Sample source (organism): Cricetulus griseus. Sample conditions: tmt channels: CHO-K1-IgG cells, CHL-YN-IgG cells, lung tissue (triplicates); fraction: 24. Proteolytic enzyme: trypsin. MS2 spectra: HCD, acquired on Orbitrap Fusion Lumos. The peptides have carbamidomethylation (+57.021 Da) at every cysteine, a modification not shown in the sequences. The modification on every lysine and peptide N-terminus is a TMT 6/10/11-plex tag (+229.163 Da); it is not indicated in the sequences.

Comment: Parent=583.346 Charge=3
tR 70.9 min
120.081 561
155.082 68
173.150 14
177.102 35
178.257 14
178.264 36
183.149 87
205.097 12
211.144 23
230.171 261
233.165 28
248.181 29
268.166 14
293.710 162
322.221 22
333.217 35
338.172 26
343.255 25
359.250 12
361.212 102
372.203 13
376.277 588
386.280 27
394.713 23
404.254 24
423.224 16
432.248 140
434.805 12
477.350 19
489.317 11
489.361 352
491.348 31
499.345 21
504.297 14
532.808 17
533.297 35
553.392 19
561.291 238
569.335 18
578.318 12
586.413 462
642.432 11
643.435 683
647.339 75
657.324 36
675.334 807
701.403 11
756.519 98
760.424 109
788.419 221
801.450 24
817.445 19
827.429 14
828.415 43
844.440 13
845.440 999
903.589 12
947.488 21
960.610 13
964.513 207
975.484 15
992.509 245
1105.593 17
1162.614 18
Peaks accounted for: 845.44 [b6] | 675.33 [b4] | 643.44 [y4] | 376.28 [y1] | 120.08 [immonium F] | 586.41 [y3] | 489.36 [y2] | 230.17 [intact tag] | 992.51 [b7] | 561.29 [b3] | 788.42 [b5] | 964.51 [a7] | 293.71 [y3^2] | 432.25 [b2] | 760.42 [a5] | 361.21 [b1] | 756.52 [y5] | 183.15 [int PL-CO] | 647.34 [a4] | 155.08 [int GP] | 828.42 [b6-NH3] | 657.32 [b4-H2O] | 533.30 [a3] | 333.22 [a1] | 177.10 [int GF-CO] | 404.25 [a2] | 211.14 [int PL] | 322.22 [y4^2] | 817.45 [a6] | 1162.61 [b9] | 1105.59 [b8] | 975.48 [b7-NH3] | 268.17 [int LGP] | 827.43 [b6-H2O] | 960.61 [y7] | 903.59 [y6] | 205.10 [int GF] | 359.25 [y1-NH3]
Rank 1: MAENLGFLGPLK
Posterior probability: 0.99
PTMs: only the fixed ones | Chemical formula: C75[13C]8H136N16[15N]2O20S | Theoretical neutral mass: 1747.0108 Da | Intensity explained: 93% | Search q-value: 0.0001 | Observed mass: 1747.016 Da | Residues the ladder does not order: none